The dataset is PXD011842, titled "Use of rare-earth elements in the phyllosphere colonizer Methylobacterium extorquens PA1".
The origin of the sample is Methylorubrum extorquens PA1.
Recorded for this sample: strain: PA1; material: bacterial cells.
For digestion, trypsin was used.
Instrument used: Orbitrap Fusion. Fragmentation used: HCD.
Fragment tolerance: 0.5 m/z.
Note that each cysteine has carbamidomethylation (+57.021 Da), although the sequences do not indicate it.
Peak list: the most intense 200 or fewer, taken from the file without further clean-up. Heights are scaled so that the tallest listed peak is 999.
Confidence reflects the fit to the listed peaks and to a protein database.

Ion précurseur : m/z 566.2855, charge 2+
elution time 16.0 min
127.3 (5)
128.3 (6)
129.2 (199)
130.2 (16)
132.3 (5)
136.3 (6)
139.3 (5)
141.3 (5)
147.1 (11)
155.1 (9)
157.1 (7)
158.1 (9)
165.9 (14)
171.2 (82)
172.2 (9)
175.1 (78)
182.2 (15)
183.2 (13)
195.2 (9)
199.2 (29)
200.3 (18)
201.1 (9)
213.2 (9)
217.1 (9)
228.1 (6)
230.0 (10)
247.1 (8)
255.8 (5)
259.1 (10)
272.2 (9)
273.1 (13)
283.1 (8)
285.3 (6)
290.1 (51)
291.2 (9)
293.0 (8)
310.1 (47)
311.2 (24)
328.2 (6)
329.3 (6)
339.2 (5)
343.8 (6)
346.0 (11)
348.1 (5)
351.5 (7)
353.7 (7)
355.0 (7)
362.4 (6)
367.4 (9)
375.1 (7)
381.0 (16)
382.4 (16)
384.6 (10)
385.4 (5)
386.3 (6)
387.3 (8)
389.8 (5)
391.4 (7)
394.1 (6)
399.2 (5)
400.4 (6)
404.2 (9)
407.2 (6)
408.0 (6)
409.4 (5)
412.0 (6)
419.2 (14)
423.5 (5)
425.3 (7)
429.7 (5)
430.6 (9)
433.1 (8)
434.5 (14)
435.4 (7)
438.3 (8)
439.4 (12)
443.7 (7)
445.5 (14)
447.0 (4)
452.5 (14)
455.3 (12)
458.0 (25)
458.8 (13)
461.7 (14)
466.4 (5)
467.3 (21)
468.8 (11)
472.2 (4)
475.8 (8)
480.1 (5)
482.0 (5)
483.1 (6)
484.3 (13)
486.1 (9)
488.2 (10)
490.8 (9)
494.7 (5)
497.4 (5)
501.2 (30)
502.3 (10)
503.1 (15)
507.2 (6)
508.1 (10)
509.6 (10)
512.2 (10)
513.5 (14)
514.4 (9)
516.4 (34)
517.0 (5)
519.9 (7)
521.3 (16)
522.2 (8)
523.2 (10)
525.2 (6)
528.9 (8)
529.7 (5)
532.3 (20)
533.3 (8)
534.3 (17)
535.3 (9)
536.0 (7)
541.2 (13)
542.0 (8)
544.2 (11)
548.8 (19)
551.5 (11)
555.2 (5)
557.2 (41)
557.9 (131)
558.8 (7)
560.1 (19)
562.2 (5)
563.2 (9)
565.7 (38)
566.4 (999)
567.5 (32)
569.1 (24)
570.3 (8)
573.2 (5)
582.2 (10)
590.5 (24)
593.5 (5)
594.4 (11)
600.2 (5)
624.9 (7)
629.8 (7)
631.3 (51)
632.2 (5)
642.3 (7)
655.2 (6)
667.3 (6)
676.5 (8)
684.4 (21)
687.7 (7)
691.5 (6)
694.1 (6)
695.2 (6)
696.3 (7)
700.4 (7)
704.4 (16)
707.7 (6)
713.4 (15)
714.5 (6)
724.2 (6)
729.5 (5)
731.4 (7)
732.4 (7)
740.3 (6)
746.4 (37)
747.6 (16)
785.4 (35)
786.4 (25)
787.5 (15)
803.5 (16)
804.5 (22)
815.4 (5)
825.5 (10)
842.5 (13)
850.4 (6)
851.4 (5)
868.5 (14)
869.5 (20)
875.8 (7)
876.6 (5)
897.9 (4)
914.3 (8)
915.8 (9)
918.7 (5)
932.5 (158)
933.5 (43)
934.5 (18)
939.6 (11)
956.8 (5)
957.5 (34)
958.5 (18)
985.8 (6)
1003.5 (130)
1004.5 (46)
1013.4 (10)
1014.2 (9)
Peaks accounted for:
y8	932.5
y9	1003.5
y1	175.1
y5	631.3
y2	290.1
y9 isotope	1004.5
y8 isotope	933.5
parent-H2O++	557.2
y6	746.4
b9	957.5
b5	501.2
y4	532.3
b9 isotope	958.5
y6 isotope	747.6
b2-H2O	182.2
b7	713.4
y3	419.2
b8	842.5
b5 isotope	502.3
y4 isotope	533.3
b7-NH3	696.3
b7 isotope	714.5
b4	386.3
y5 isotope	632.2
Leading candidate: KAGEDVIEDR [near certain, 99%]
Mods: none; Molecular formula: C46H78N14O19; Mass error: -0.3 ppm; Intensity explained: 21%; Cleavages seen: 8 of 9; Neutral mass: 1130.556 Da; Order not fixed by the main ion series: G3-E4